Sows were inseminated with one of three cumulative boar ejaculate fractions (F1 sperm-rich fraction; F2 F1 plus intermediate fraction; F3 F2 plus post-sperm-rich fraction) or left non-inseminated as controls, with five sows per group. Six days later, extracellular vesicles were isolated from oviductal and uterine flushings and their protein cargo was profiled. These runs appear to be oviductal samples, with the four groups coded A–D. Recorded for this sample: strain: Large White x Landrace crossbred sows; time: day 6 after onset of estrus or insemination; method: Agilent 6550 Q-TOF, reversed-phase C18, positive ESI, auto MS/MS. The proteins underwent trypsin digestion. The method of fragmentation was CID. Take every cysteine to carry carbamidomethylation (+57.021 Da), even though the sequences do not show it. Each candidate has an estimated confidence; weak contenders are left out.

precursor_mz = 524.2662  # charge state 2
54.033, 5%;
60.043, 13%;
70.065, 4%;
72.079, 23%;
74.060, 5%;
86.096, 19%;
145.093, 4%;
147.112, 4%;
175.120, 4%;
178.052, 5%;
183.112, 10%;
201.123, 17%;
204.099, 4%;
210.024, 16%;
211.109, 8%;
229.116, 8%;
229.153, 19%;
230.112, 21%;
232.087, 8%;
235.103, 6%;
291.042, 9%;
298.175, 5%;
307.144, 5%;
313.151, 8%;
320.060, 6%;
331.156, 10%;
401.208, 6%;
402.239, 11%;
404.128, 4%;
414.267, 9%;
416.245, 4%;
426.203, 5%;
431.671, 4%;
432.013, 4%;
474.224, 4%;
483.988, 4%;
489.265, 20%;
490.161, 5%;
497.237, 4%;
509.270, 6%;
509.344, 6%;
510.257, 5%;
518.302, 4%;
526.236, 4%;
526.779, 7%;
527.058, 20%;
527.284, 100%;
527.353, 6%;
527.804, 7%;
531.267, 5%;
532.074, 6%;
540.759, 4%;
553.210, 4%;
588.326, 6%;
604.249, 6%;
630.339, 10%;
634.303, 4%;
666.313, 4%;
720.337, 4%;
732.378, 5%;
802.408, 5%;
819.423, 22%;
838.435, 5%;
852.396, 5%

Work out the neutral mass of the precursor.
Take the m/z, subtract 1.00728, multiply what remains by 2, and you get 1046.518 Da.

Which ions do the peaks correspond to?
{"147.11": "y1 +K", "402.24": "y4 +PGT", "489.27": "y5 +S", "588.33": "y6 +V", "732.38": "y8 +GS", "819.42": "y9 +S", "229.12": "b2 +EV", "802.41": "y9-NH3", "401.21": "y9-H2O++", "211.11": "b2-H2O", "201.12": "a2", "331.16": "VSGS internal", "60.04": "S immonium", "70.07": "P immonium", "72.08": "V immonium", "74.06": "T immonium"}

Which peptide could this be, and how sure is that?
EVSGSVSPGTK
Confidence: 99%
Alternative assignments: nothing close

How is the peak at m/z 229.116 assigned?
mz=229.116; ion=b2; description=the first 2 residues (EV), charge 1+

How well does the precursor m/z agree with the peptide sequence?
The m/z calculates to 524.2695, so the error is -6.3 ppm.

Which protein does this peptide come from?
Fibrinogen alpha chain (A0A8D1JIP8), residues 480 to 490; it is shared, with other genes numbering 16.